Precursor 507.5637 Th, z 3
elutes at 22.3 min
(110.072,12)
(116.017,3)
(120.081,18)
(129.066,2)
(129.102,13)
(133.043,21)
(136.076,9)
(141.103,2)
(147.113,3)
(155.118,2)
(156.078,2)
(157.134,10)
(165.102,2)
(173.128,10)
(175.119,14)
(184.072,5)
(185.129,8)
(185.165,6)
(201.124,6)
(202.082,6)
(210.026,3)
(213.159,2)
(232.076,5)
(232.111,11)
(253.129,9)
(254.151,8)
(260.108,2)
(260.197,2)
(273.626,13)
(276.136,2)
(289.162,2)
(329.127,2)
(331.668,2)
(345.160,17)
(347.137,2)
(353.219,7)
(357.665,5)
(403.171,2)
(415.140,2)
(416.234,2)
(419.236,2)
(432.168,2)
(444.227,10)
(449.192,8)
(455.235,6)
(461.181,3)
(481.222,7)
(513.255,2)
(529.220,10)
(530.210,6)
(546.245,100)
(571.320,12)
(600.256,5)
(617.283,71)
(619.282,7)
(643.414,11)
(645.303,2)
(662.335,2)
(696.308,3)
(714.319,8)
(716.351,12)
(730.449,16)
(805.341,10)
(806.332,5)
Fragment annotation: 133.043 = imm C(cam); 157.134 = a2+; 175.119 = y1+; 184.072 = int SN-H2O; 185.129 = b2+; 202.082 = int SN; 232.076 = int AC[Carbamidomethyl]; 232.111 = int C[Carbamidomethyl]V-CO; 260.108 = int C[Carbamidomethyl]V; 273.626 = y4++; 289.162 = y2+; 329.127 = int APC[Carbamidomethyl]; 345.160 = b3+; 347.137 = int C[Carbamidomethyl]VS; 416.234 = a4+; 432.168 = y3-NH3+; 444.227 = b4+; 449.192 = y3+; 461.181 = int C[Carbamidomethyl]VSN; 529.220 = y4-NH3+; 546.245 = y4+; 600.256 = y5-NH3+; 617.283 = y5+; 645.303 = b6+; 716.351 = y6+; 805.341 = b7+
Peptide: IAC[Carbamidomethyl]VSNC[Carbamidomethyl]VAPC[Carbamidomethyl]NR
Reliability: 99%
Alternatives: none in contention
PTMs: carbamidomethylation on C3, carbamidomethylation on C7 and carbamidomethylation on C11 | Formula: C59H101N21O20S3 | Explained intensity: 62% | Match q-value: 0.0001 | Measured neutral mass: 1519.669 Da | Residues the ladder does not order: I1-A2, S5-N6

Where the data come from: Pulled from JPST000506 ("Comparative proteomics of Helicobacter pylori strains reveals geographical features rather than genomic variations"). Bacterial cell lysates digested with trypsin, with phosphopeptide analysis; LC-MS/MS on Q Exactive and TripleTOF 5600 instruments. The sample: organism: Helicobacter pylori. Protease used: trypsin.